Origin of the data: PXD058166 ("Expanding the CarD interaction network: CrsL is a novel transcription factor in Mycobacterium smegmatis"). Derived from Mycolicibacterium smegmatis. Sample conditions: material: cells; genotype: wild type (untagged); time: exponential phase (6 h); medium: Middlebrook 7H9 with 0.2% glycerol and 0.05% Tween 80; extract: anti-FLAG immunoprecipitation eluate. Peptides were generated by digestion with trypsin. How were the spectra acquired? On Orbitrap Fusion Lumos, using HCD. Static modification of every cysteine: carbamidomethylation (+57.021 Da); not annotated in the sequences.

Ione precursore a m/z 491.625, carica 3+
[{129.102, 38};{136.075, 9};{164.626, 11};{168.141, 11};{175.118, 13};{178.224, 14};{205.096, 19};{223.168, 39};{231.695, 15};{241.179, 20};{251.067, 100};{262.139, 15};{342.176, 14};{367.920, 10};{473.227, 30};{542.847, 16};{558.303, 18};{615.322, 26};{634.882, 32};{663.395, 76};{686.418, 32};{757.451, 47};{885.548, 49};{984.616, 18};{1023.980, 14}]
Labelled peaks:
y1+	175.118
y6+	686.418
y7+	757.451
y8+	885.548
y9+	984.616
y12++	634.882
y13++	663.395
b2+	205.096
internal-GGQV	342.176
Likeliest peptide: FGGQVVKAGEILVR, 99%
Modifications: none; Calculated monoisotopic mass: 1471.8511 Da; Share of listed intensity explained: 44%; Protein match: Large ribosomal subunit protein bL27 (rpmA, A0R150); Position in protein: 26-39; Species: Mycolicibacterium smegmatis